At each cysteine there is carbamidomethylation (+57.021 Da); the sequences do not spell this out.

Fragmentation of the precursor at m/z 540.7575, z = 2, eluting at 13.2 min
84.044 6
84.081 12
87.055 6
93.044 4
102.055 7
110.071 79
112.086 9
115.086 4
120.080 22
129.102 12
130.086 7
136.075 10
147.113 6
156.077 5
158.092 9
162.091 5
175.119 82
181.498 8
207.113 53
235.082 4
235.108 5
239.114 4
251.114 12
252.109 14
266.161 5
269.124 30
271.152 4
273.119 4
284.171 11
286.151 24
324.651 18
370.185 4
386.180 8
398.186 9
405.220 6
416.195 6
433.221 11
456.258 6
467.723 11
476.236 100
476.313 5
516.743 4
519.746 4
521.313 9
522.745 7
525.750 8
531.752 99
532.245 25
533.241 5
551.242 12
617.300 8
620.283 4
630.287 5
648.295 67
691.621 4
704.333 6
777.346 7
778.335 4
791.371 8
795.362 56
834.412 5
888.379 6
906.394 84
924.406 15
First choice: ERFPSSSDR
Reliability: very high
Mods: none; Chemical formula: C44H69N15O17; Error: +0.8 ppm; Intensity explained: 67%; Bond coverage: 8 of 8; Species: Toxoplasma gondii; Order not shown by the fragments: none
Annotation:
476.236 → y8++
531.752 → prec-H2O++
906.394 → b8+
175.119 → y1+
648.295 → y6+
795.362 → y7+
269.124 → b2-NH3+
532.245 → prec-NH3++
286.151 → b2+
120.080 → Imm-F
324.651 → y6++
551.242 → y5+
433.221 → b3+
467.723 → y8-NH3++
112.086 → Imm-R-NH3
398.186 → y7++
158.092 → y1-NH3+
791.371 → b7+
617.300 → b5+
102.055 → a1+
777.346 → y7-H2O+
704.333 → b6+
416.195 → b3-NH3+
888.379 → b8-H2O+
84.044 → Imm-E-H2O
630.287 → y6-H2O+
273.119 → y2-NH3+
778.335 → y7-NH3+

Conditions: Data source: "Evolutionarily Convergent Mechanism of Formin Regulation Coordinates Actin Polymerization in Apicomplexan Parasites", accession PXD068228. The sample is from Toxoplasma gondii ME49. The sample: strain: ME49; extract: in-gel tryptic digest. For digestion, trypsin was used. Instrument: Orbitrap Eclipse.